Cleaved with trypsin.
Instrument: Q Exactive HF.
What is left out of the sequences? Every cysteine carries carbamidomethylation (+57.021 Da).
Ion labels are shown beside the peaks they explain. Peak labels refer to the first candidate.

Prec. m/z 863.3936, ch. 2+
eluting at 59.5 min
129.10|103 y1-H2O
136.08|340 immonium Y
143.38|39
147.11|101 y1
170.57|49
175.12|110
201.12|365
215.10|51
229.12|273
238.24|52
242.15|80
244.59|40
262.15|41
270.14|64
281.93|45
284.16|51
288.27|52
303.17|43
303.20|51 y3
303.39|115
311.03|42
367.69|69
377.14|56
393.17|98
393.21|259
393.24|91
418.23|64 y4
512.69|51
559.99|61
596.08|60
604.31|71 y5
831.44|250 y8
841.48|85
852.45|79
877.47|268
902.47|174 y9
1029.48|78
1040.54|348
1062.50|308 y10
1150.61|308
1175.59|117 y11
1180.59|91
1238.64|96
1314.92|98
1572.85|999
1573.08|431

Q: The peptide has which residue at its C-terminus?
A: Lysine, symbol K.

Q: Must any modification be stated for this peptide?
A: No modification to report.

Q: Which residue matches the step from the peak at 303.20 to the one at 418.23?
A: A difference of 115.03 is observed; it matches aspartate (D), residue mass 115.03.

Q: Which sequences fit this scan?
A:
  GSYNELCAGGIWDGVK (confidence 99%)

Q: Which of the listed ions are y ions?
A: y1, y3, y4, y5, y8, y9, y10 and y11.

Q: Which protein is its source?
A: Rab-related GTP-binding protein (G4VK66), residues 179 to 194.

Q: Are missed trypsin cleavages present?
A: The peptide contains none.

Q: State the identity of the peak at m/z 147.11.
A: The identity of the m/z 147.11 peak is y1: the last residue (K), charge 1+.